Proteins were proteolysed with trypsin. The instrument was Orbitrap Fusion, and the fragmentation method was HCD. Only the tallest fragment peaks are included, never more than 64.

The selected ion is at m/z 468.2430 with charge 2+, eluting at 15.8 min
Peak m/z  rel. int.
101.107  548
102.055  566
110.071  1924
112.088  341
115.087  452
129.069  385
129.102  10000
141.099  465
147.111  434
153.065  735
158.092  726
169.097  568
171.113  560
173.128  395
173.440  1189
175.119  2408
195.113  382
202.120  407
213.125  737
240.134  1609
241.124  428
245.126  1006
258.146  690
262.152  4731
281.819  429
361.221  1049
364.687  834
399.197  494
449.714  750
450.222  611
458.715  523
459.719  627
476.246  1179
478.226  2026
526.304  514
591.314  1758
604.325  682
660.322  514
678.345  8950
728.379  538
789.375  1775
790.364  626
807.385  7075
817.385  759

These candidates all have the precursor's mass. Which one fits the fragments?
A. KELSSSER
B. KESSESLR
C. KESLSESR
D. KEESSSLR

KESLSESR, candidate C. Match counts for b and y ions: 5 for A, 5 for B, 7 for C and 4 for D.

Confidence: very strong, 99%
Peak annotations:
* 678.345 = y6+
* 807.385 = y7+
* 262.152 = y2+
* 175.119 = y1+
* 478.226 = y4+
* 789.375 = y7-H2O+
* 591.314 = y5+
* 240.134 = b2-H2O+
* 245.126 = y2-NH3+
* 158.092 = y1-NH3+
* 258.146 = b2+
* 790.364 = y7-NH3+
* 102.055 = imm(E)
* 101.107 = a1+
* 112.088 = imm(R-NH3)